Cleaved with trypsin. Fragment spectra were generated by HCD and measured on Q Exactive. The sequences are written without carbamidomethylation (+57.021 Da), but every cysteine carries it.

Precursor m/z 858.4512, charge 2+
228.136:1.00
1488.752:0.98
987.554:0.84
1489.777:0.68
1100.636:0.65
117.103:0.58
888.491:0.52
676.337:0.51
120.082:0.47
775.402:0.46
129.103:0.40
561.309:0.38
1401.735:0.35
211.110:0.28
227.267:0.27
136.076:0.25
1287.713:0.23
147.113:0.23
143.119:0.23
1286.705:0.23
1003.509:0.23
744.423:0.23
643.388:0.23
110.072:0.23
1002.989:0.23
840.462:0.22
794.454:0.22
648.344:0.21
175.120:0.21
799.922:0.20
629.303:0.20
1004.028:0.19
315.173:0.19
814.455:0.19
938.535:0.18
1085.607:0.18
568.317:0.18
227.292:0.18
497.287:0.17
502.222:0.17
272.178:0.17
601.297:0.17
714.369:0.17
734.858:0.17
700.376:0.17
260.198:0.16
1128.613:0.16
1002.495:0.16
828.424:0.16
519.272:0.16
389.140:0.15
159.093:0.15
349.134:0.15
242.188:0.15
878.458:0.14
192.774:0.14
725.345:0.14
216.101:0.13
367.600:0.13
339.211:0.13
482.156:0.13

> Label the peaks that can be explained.
129.103 y1-18, 147.113 y1, 159.093 W immonium, 211.110 b2-17, 216.101 QS internal, 228.136 b2, 242.188 y2-18, 260.198 y2, 561.309 y4, 676.337 y5, 775.402 y6, 888.491 y7, 987.554 y8, 1100.636 y9, 1286.705 y11, 1287.713 y11 M+1, 1401.735 y12, 1488.752 y13

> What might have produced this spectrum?
VQSDGQ(+0.98)IVLVDDWIK [0.95]

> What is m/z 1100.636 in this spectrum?
That's y9 at m/z 1100.636, in other words the last 9 residues (IVLVDDWIK), charge 1+.